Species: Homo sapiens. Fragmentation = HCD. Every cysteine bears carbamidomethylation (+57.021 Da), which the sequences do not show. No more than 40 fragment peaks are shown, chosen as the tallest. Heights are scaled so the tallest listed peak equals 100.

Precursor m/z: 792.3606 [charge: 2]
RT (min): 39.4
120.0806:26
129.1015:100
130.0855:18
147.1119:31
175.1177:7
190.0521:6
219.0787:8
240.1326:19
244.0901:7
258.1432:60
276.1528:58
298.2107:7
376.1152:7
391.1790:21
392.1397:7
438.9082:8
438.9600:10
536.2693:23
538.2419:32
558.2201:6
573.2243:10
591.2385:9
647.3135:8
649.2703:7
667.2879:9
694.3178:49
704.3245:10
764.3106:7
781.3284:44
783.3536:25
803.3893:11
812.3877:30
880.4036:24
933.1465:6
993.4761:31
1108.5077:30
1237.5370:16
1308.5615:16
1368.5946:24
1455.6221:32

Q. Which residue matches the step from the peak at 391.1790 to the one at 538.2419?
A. Here the gap is 147.0629, a match for phenylalanine (F) with its residue mass of 147.0684.

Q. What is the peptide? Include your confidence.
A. KSMEDLVNEFDEK, 0.99

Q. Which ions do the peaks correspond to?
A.
129.1015,y(1)-H2O
258.1432,y(2)-H2O
276.1528,y(2)
781.3284,y(6)
538.2419,y(4)
1455.6221,y(12)
147.1119,y(1)
993.4761,y(8)
1108.5077,y(9)
120.0806,imm. F
783.3536,p-H2O²⁺
880.4036,y(7)
1368.5946,y(11)
391.1790,y(3)
130.0855,y(1)-NH3
1308.5615,b(11)
1237.5370,y(10)
803.3893,b(7)
573.2243,b(5)-H2O
704.3245,b(6)
591.2385,b(5)
667.2879,y(5)
219.0787,internal-SM
649.2703,y(5)-H2O
764.3106,y(6)-NH3
376.1152,internal-MED
392.1397,internal-EFD
244.0901,internal-NE